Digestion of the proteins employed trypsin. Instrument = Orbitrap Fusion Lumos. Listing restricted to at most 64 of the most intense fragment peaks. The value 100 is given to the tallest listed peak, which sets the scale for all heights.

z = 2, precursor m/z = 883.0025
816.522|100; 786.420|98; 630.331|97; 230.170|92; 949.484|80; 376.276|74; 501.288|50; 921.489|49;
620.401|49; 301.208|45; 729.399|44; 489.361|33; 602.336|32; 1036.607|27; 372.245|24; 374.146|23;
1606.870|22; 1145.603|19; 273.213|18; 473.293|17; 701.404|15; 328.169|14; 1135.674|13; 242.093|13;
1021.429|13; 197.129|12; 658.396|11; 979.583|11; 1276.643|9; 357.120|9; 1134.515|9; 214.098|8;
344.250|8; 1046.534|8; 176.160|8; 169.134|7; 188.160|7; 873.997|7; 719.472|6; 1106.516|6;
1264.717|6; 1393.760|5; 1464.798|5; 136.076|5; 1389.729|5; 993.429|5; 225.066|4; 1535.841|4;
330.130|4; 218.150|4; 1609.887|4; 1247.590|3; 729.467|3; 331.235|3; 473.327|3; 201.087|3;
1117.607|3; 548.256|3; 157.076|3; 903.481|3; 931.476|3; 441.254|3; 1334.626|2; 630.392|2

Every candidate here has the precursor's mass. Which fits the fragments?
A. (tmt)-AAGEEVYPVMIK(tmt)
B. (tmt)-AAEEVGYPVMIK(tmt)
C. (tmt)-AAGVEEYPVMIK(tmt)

B fits best. Ion types: b and y; matched: 16 for A, 22 for B and 16 for C.

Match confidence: 99%
Fragment matches: 136.076 imm(Y) | 169.134 internal-PV-CO | 197.129 internal-PV | 201.087 internal-AE | 230.170 whole tag | 273.213 a1 | 301.208 b1 | 328.169 internal-PVM | 330.130 internal-AEE | 344.250 a2 | 372.245 b2 | 376.276 y1 | 441.254 internal-PVMI | 473.293 a3 | 489.361 y2 | 501.288 b3 | 602.336 a4 | 620.401 y3 | 630.331 b4 | 701.404 a5 | 719.472 y4 | 729.399 b5 | 786.420 b6 | 816.522 y5 | 873.997 precursor-H2O^2 | 921.489 a7 | 931.476 b7-H2O | 949.484 b7 | 979.583 y6 | 1036.607 y7 | 1046.534 b8 | 1117.607 a9 | 1135.674 y8 | 1145.603 b9 | 1264.717 y9 | 1276.643 b10 | 1389.729 b11 | 1393.760 y10 | 1464.798 y11